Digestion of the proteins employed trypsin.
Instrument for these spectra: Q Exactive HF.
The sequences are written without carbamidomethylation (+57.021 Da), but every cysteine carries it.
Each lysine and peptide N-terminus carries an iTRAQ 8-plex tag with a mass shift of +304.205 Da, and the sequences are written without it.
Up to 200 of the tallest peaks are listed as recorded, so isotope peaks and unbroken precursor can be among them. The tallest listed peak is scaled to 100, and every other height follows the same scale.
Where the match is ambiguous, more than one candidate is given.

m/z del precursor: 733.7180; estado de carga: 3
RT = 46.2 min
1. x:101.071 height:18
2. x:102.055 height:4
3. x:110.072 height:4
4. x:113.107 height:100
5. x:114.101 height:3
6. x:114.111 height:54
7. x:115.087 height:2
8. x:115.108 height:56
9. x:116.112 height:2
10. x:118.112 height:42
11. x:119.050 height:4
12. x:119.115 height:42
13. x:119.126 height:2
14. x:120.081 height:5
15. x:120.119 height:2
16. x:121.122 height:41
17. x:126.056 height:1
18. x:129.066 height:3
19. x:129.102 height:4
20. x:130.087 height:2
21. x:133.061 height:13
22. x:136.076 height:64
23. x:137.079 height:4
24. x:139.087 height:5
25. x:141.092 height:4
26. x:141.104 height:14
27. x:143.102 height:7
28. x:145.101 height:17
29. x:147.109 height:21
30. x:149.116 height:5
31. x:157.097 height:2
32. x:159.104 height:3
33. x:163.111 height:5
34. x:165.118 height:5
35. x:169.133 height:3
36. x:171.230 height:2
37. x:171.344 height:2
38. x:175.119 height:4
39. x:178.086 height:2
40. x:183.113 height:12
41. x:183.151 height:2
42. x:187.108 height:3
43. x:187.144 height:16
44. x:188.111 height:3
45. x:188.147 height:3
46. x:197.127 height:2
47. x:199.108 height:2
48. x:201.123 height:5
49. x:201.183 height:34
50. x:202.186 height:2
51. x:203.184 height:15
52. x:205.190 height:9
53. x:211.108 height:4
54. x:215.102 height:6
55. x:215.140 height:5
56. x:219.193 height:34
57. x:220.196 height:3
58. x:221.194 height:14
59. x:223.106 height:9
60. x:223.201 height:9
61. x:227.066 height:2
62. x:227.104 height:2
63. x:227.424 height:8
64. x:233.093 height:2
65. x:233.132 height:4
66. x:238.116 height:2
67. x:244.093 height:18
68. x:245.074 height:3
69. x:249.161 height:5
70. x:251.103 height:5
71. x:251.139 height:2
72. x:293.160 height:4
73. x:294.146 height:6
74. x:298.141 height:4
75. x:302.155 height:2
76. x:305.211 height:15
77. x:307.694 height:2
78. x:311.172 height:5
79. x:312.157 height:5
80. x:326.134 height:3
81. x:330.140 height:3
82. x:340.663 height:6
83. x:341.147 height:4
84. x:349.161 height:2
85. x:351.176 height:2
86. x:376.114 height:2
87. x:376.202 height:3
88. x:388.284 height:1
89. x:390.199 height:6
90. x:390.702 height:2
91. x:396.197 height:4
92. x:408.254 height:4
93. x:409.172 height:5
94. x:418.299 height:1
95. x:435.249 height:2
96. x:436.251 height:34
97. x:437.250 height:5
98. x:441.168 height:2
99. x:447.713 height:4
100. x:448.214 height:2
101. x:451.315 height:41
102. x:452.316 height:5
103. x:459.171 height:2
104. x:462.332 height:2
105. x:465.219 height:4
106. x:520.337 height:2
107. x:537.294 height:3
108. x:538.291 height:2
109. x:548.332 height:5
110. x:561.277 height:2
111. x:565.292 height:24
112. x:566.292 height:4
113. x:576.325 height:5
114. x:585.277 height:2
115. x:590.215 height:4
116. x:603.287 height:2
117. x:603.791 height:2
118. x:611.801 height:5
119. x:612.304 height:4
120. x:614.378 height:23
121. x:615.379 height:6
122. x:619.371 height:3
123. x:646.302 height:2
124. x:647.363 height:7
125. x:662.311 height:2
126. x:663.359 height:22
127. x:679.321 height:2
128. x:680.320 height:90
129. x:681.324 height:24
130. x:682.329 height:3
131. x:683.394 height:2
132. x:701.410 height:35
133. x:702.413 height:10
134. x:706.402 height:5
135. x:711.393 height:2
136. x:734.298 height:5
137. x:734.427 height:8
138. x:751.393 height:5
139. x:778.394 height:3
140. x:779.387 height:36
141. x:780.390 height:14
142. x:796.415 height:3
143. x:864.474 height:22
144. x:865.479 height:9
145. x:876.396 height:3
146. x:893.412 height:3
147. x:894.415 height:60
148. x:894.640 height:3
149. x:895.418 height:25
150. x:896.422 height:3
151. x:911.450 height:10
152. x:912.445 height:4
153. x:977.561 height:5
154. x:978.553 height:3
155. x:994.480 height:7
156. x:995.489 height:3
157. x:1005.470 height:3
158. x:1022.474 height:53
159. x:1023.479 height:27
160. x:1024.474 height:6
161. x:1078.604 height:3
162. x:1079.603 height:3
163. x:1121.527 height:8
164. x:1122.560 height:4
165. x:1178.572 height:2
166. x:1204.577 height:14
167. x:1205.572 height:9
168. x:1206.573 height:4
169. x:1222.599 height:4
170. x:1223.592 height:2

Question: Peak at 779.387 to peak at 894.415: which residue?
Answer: The gap is 115.028, which matches aspartate (D), residue mass 115.027.

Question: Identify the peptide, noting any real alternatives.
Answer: MEDVDQVTLYSYK
Confidence: very high

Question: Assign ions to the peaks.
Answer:
mz,ion
101.07,immonium Q
102.06,immonium E
113.11,tag reporter
114.11,tag reporter
115.11,tag reporter
116.11,tag reporter
118.11,tag reporter
119.12,tag reporter
120.12,tag reporter
121.12,tag reporter
136.08,immonium Y
137.08,immonium Y 13C
183.11,int VT-H2O
187.11,int DV-CO
187.14,int TL-CO
188.15,int TL-CO 13C
197.13,int TL-H2O
201.12,int VT
215.10,int DV
215.14,int TL
223.11,int YS-CO
227.07,int ED-H2O
233.09,int YS-H2O
244.09,int DQ
245.07,int ED
251.10,int YS
305.21,tag ion
307.69,y2²⁺
408.25,a1
436.25,b1
437.25,b1 13C
451.32,y1
452.32,y1 13C
459.17,int EDVD
537.29,a2
565.29,b2
566.29,b2 13C
614.38,y2
615.38,y2 13C
662.31,b3-H2O
680.32,b3
681.32,b3 13C
682.33,b3 13C2
683.39,y3-H2O
701.41,y3
702.41,y3 13C
751.39,a4
779.39,b4
780.39,b4 13C
864.47,y4
865.48,y4 13C
876.40,b5-H2O
894.42,b5
895.42,b5 13C
896.42,b5 13C2
977.56,y5
994.48,a6
995.49,a6 13C
1022.47,b6
1023.48,b6 13C
1024.47,b6 13C2
1078.60,y6
1079.60,y6 13C
1204.58,b8-H2O
1205.57,b8-H2O 13C
1206.57,b8-H2O 13C2

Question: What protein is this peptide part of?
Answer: Inter-alpha-trypsin inhibitor heavy chain 2 (ITIH2, A0A452FV98), residues 121 to 133; number of other genes with the same peptide: 1.

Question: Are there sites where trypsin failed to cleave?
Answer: The peptide contains none.